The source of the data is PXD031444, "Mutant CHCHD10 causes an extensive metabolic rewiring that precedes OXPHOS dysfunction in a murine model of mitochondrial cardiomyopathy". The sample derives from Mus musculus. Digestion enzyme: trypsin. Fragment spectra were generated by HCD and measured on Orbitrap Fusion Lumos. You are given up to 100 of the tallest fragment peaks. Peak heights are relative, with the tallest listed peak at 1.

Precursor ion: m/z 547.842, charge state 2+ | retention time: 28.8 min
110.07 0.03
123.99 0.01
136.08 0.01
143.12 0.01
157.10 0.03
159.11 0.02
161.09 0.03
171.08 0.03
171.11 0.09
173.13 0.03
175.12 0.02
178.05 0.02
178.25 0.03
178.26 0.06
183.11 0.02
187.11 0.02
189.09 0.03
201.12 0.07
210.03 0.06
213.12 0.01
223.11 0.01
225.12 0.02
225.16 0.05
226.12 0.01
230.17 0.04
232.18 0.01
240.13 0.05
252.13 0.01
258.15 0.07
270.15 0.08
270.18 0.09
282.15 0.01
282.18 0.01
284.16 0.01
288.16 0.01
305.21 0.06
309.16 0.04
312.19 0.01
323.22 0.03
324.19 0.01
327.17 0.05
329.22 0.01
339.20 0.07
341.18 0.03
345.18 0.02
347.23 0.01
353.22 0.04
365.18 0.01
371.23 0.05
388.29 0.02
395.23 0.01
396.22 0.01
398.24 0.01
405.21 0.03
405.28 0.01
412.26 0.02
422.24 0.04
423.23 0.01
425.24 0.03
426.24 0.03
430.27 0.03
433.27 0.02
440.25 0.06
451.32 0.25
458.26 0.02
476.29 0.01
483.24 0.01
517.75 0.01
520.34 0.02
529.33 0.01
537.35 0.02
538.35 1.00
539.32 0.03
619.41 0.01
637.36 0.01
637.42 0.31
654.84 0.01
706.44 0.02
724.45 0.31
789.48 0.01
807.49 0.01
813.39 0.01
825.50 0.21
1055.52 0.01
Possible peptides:
1. LGVTSVSK(+304.21) (0.99)
Modifications: a TMTpro tag on K8 | Formula: C42[13C]7H88N10[15N]2O15 | Monoisotopic mass: 1093.6668 Da | Matched intensity: 73% | Cleavages seen: 6 of 7 | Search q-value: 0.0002 | Protein: Titin (Ttn, A2ASS6) | Order not fixed by the main ion series: L1-G2
Identified fragments: 143.12 a2, 157.10 int(GV), 159.11 int(SV-CO), 161.09 int(TS-CO), 171.08 int(TS-H2O), 171.11 b2, 173.13 int(VT-CO), 183.11 int(VT-H2O), 187.11 int(SV), 189.09 int(TS), 201.12 int(VT), 240.13 int(GVT-H2O), 258.15 int(GVT), 270.15 int(VTS-H2O), 270.18 b3, 288.16 int(VTS), 305.21 intact tag, 345.18 int(GVTS), 353.22 b4-H2O, 371.23 b4, 430.27 a5, 440.25 b5-H2O, 451.32 y1, 458.26 b5, 520.34 y2-H2O, 538.35 y2, 619.41 y3-H2O, 637.42 y3, 706.44 y4-H2O, 724.45 y4, 807.49 y5-H2O, 825.50 y5